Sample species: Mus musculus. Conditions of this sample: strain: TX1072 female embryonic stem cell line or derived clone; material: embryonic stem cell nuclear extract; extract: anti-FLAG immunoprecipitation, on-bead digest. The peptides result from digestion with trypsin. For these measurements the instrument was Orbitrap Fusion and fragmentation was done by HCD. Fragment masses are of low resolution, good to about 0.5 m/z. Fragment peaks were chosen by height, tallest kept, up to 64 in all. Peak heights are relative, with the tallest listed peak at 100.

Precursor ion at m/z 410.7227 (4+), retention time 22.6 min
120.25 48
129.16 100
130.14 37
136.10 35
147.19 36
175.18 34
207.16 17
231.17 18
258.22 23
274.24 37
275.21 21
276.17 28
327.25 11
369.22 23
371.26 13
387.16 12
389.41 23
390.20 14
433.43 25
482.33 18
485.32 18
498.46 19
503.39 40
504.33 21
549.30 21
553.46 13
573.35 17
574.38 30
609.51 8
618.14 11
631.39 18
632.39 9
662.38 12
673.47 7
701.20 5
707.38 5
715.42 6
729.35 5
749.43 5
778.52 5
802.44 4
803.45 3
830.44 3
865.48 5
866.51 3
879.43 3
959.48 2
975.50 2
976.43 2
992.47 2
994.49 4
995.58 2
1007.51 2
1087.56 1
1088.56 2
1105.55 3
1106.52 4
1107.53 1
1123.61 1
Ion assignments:
120.25  Imm-F
129.16  y1-H2O
147.19  y1
258.22  y2-H2O
276.17  y2
371.26  b3
389.41  y3
433.43  y7++
485.32  y4-H2O
503.39  y4
631.39  y5
632.39  y5 13C
778.52  y6
865.48  y7
866.51  y7 13C
994.49  y8
995.58  y8 13C
1105.55  y9-NH3
Leading candidate: LKEFQESFKNIEK
Confidence: secure
Alternatives: n/a
Mass error: -0.0 ppm
Explained intensity: 45%
Cleavages seen: 9 of 12
Protein: Microtubule-actin cross-linking factor 1, isoforms 1/2/3/4 (Macf1, Q9QXZ0)
Position in protein: 4976-4988
Protein's organism: Mus musculus
Residues whose order the peaks leave open: L1-E3, F4-Q5